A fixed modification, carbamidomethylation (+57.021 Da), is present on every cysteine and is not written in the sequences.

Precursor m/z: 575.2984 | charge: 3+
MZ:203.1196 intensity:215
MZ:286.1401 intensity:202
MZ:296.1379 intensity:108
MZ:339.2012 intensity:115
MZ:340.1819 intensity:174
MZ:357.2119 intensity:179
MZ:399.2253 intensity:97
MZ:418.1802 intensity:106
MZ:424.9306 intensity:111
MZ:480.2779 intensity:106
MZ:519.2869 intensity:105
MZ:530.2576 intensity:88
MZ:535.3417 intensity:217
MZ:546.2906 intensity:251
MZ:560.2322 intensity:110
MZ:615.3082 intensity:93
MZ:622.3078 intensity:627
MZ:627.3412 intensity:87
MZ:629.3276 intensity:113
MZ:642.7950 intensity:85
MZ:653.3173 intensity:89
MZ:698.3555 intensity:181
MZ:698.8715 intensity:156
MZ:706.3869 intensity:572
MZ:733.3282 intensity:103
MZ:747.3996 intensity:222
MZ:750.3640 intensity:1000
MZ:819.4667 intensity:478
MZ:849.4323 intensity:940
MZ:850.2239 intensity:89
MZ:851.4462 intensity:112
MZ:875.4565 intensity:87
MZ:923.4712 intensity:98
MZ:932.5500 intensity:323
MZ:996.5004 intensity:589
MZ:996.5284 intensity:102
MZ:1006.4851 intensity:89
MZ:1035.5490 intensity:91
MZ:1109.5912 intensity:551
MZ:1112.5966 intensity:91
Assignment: VMVN(deam)GILFVQYFHR
ID confidence: 85%
Close rivals: none
Calculated mass: 1722.8916 Da
Error: -10.6 ppm
Share of listed intensity explained: 52%
Bond coverage: 6 of 13
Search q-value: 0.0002
Source protein: Galectin-9 (LGALS9, O00182)
Position in protein: 112-125
Taxon: Homo sapiens
Measured neutral mass: 1722.873 Da
Peaks accounted for: 622.3078 y4, 750.3640 y5, 849.4323 y6, 996.5004 y7, 1109.5912 y8, 747.3996 y12++, 615.3082 b6, 875.4565 b8, 733.3282 y5-NH3, 203.1196 a2, 286.1401 int N(deam)GI, 399.2253 int N(deam)GIL

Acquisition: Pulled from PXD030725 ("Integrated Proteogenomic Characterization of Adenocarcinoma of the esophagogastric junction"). The sample is from Homo sapiens. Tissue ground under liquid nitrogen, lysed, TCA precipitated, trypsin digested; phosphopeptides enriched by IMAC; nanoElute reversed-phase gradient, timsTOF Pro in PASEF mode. Recorded for this sample: material: esophagogastric junction tissue. Enzyme: trypsin.